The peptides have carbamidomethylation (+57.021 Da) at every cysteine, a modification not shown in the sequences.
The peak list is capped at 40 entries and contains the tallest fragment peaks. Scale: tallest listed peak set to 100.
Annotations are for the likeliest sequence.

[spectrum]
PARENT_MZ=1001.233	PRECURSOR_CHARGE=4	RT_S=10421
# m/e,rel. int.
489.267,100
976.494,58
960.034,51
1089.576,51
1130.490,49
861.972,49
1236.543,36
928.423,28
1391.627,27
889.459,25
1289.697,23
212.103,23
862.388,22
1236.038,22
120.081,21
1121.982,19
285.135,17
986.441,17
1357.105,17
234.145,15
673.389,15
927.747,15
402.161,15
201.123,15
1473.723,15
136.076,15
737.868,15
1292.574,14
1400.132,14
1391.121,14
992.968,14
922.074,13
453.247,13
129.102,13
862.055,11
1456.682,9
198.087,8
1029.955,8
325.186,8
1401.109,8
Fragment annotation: 120.081 [immonium F]; 129.102 [y1-H2O]; 201.123 [internal SL]; 212.103 [internal NP]; 234.145 [y2]; 285.135 [b2]; 325.186 [internal PNL]; 453.247 [internal PNLQ]; 489.267 [y5]; 673.389 [y7]; 862.055 [b22 3+]; 862.388 [b22 3+ iso1]; 889.459 [y9]; 976.494 [y10]; 986.441 [b16 2+]; 1029.955 [b17 2+]; 1089.576 [y11]; 1121.982 [b19-NH3 2+]; 1130.490 [b19 2+]; 1236.038 [b21 2+]; 1236.543 [b21 2+ iso1]; 1289.697 [y13]; 1292.574 [b22 2+]; 1391.121 [b24-H2O 2+]; 1391.627 [b24-NH3 2+]; 1400.132 [b24 2+]; 1456.682 [b25 2+]
Best candidate: FHINWEDNTEKLEDAESSNPNLQSLLSTDALPSASK selected as M+1
Confidence: very likely
Molecular formula: C172H266N46O64; Monoisotopic mass: 3999.8974 Da; Matched intensity: 72%; Organism: Homo sapiens

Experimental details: Source organism: Homo sapiens. Conditions of this sample: material: cells; strain: 143B.TK- and its rho0 derivative (mixed); method: SILAC labelling, Q Exactive; silac mix: rho0 cells versus parental 143B.TK- cells. The proteins had been digested by trypsin. Fragment ions were generated by HCD.